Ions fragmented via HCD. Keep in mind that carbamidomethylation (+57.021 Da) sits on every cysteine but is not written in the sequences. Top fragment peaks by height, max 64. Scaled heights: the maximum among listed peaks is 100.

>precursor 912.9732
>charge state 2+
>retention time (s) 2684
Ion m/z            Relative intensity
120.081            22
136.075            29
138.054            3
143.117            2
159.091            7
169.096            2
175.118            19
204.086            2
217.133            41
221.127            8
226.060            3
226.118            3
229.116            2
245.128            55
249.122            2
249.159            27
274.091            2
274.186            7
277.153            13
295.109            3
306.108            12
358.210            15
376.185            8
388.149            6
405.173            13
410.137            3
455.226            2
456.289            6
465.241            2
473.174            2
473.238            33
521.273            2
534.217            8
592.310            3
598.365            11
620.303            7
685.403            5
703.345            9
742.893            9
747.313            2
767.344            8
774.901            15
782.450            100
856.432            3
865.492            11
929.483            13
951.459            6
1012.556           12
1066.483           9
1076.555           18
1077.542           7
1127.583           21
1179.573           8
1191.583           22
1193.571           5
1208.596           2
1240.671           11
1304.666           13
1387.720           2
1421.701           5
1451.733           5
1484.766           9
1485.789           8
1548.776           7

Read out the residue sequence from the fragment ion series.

The neutral mass of the precursor (m/z 912.9732, 2+) is 1823.932 Da.

The y ladder begins at 19.018 (water plus a proton) and is read from the C-terminus:
y1 175.118: +156.100 = R
y2 274.186: +99.068 = V
y? 598.365: +324.179 = a gap that this step does not resolve
y? 685.403: +87.038 = S
y? 782.450: +97.047 = P
y? 929.483: +147.033 = M(+15.99)
y? 1076.555: +147.072 = F
y? 1191.583: +115.028 = D
y? 1304.666: +113.083 = L/I
y? 1451.733: +147.067 = F
y? 1548.776: +97.043 = P
Remaining mass between the last y ion and MH+: 276.16 = a gap, perhaps L/I + Y

From a start of one proton (1.007), the b ions read from the N-terminal end:
b2 277.153: +276.146 = a gap, perhaps L/I + Y
b4 521.273: +244.120 = a gap, perhaps F + P, or L/I + M

Together the steps give [276.146]PFLDFM[+15.9949]PS[324.179]VR, with each open stretch written as its mass. L = Leu or Ile.

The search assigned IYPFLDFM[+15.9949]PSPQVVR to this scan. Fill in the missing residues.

276.146 = IY (calculated 276.147)
324.179 = PQV (calculated 324.180)
Calculated mass 1823.928 Da; observed 1823.932 Da.

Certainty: 99%
Marked peaks: 120.08 (immonium F), 136.08 (immonium Y), 175.12 (y1), 217.13 (PF-CO internal), 226.12 (PQ internal), 229.12 (LD internal), 245.13 (PF internal), 249.16 (a2), 274.19 (y2), 277.15 (b2), 295.11 (FM[+15.9949] internal), 358.21 (PFL internal), 376.19 (FLD internal), 410.14 (DFM[+15.9949] internal), 465.24 (y8++), 473.24 (PFLD internal), 521.27 (b4), 598.37 (y5), 620.30 (PFLDF internal), 685.40 (y6), 742.89 (y13-CH4SO++), 767.34 (PFLDFM[+15.9949] internal), 774.90 (y13++), 782.45 (y7), 856.43 (y14++), 865.49 (y8-CH4SO), 929.48 (y8), 1012.56 (y9-CH4SO), 1076.56 (y9), 1127.58 (y10-CH4SO), 1191.58 (y10), 1240.67 (y11-CH4SO), 1304.67 (y11), 1451.73 (y12), 1548.78 (y13)